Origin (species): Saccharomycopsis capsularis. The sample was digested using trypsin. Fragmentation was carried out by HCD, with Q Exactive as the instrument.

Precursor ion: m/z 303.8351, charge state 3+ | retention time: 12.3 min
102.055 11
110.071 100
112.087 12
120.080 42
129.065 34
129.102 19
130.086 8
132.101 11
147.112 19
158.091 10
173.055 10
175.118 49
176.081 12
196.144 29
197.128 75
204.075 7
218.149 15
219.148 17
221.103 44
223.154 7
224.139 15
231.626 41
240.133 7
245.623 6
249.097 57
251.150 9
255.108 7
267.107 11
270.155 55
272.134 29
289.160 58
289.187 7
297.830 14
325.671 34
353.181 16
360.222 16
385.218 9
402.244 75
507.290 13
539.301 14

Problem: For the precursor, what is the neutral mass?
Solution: Multiplying (m/z − 1.00728) by 3 gives a neutral mass of 908.483 Da.

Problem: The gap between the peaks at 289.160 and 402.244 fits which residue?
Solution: The residue matching the gap of 113.084 is leucine or isoleucine (L/I), residue mass 113.084.

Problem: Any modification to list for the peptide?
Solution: None.

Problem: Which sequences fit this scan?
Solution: {"QIEHLNR": 0.99}

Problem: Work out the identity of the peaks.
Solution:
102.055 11 immonium E
110.071 100 immonium H
112.087 12 immonium R-NH3
120.080 42 n/a
129.065 34 n/a
129.102 19 n/a
130.086 8 n/a
132.101 11 n/a
147.112 19 n/a
158.091 10 y1-NH3
173.055 10 n/a
175.118 49 y1
176.081 12 n/a
196.144 29 n/a
197.128 75 n/a
204.075 7 n/a
218.149 15 n/a
219.148 17 n/a
221.103 44 n/a
223.154 7 internal HL-CO
224.139 15 b2-H2O
231.626 41 n/a
240.133 7 n/a
245.623 6 b4-H2O²⁺
249.097 57 internal EH-H2O
251.150 9 internal HL
255.108 7 n/a
267.107 11 internal EH
270.155 55 y4²⁺
272.134 29 y2-NH3
289.160 58 y2
289.187 7 n/a
297.830 14 prec-H2O³⁺
325.671 34 y5-H2O²⁺
353.181 16 b3-H2O
360.222 16 n/a
385.218 9 y3-NH3
402.244 75 y3
507.290 13 n/a
539.301 14 y4

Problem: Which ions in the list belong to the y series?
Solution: y1, y2, y3 and y4.

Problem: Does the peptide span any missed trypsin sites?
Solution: Missed cleavages: none.

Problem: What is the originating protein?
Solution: UTP--glucose-1-phosphate uridylyltransferase (DASC09_060970, A0AAV5QXC7, Saccharomycopsis crataegensis), residues 145 to 151.

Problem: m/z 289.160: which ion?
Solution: m/z 289.160 is assigned as y2, that is, the last 2 residues (NR), charge 1+.